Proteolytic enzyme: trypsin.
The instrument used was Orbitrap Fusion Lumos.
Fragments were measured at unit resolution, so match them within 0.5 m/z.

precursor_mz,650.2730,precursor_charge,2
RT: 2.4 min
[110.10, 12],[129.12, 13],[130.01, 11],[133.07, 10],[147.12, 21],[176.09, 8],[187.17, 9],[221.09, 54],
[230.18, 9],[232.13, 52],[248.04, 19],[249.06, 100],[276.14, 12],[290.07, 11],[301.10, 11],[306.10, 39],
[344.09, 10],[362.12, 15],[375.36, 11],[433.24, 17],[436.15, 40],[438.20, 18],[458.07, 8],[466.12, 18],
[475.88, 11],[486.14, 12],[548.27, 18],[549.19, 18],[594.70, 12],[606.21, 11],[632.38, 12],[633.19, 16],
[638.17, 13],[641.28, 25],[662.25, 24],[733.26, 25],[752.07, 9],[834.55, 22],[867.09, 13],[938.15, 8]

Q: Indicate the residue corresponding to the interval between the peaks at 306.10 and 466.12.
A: A gap of 160.02 fits cysteine (C) with carbamidomethylation, residue mass 160.03.

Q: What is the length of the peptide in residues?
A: Peptide length = 12 residues.

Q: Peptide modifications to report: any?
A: Yes, specifically cyclisation to pyroglutamate on the N-terminus and carbamidomethylation on C4.

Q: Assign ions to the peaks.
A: y1 147.12, y2 248.04, y3 362.12, y4 433.24, y5 548.27, y6 662.25, y7 733.26, y11^2 594.70, b2 249.06, b3 306.10, b4 466.12, b6 638.17, y1-H2O 129.12, y2-H2O 230.18, b2-NH3 232.13, b5-H2O 549.19, a2 221.09, a4 438.20, precursor-H2O^2 641.28, immonium H 110.10

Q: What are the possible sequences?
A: [Gln->pyro-Glu]-QHGC[Carbamidomethyl]TANDANTK, 99%